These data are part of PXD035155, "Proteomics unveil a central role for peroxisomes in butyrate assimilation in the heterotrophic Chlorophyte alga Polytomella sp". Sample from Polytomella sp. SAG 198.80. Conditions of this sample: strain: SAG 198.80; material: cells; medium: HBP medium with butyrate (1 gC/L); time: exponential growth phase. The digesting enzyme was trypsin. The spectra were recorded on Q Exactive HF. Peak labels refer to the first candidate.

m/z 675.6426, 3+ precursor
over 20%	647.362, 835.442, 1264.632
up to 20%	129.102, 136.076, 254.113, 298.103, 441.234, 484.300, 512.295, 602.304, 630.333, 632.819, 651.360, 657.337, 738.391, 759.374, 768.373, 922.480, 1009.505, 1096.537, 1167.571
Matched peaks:
- y5, 651.360
- y6, 738.391
- y7, 835.442
- y8, 922.480
- y9, 1009.505
- y10, 1096.537
- y11, 1167.571
- y12, 1264.632
- y12^2, 632.819
- y15^2, 768.373
- y15-H2O^2, 759.374
- b3-H2O, 298.103
Interpretation: EADSSPSSPASSSPSPEHLR
Assignment confidence: good, 90%
Modifications: none; Molecular formula: C82H129N25O35; Calculated monoisotopic mass: 2023.9083 Da; Precursor mass error: -1.1 ppm; Cleavages seen: 9 of 19